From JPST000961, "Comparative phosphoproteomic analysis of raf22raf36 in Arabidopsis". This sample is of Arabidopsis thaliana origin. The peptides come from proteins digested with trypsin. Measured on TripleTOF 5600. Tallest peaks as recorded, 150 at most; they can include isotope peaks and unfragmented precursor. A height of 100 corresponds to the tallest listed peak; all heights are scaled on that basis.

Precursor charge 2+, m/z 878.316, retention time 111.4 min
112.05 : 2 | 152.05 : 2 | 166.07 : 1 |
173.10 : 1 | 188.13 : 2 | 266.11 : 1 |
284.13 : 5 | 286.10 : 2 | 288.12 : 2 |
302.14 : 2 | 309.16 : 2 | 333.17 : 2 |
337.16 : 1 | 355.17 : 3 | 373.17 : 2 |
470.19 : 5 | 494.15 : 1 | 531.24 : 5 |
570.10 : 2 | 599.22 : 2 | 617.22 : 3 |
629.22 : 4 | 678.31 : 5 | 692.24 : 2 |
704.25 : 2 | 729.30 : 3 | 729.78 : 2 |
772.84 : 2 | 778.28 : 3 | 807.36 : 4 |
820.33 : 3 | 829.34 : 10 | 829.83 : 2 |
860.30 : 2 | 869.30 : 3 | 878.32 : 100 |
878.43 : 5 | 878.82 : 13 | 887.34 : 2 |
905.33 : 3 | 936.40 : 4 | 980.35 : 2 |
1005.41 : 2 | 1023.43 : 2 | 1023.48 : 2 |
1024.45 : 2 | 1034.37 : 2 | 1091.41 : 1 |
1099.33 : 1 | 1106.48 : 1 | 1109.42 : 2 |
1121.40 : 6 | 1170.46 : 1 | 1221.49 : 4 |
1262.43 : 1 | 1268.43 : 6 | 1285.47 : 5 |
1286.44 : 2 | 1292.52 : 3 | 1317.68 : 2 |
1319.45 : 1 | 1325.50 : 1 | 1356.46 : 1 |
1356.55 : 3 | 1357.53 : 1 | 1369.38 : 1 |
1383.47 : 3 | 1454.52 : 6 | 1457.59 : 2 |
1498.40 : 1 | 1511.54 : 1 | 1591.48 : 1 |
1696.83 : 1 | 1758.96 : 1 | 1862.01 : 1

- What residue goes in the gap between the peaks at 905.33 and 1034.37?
  The difference is 129.04, which corresponds to glutamate (E), residue mass 129.04.

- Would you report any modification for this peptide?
  Affirmative: oxidation on M6 and phosphorylation on S11.

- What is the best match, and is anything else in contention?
  EATADM(ox)SEEFS(ph)EGEK (0.99)

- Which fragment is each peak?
  b3-H2O+ 284.13; b3+ 302.14; y3+ 333.17; b4+ 373.17; b5-H2O+ 470.19; y5-H3PO4+ 531.24; b6-H2O+ 617.22; y5+ 629.22; y6-H3PO4+ 678.31; y11++ 692.24; b7-H2O+ 704.25; y13-H3PO4++ 729.30; y13++ 778.28; y7-H3PO4+ 807.36; parent-H3PO4++ 829.34; parent-H2O++ 869.30; parent++ 878.32; parent++ isotope 878.82; y7+ 905.33; y8-H3PO4+ 936.40; b9+ 980.35; y9-H3PO4+ 1023.43; y8+ 1034.37; b10-H2O+ 1109.42; y9+ 1121.40; y10-H3PO4+ 1170.46; y10+ 1268.43; y11-H3PO4+ 1285.47; b12-H3PO4+ 1325.50; y12-H3PO4+ 1356.55; y11+ 1383.47; y12+ 1454.52; y13-H3PO4+ 1457.59; b14-H3PO4+ 1511.54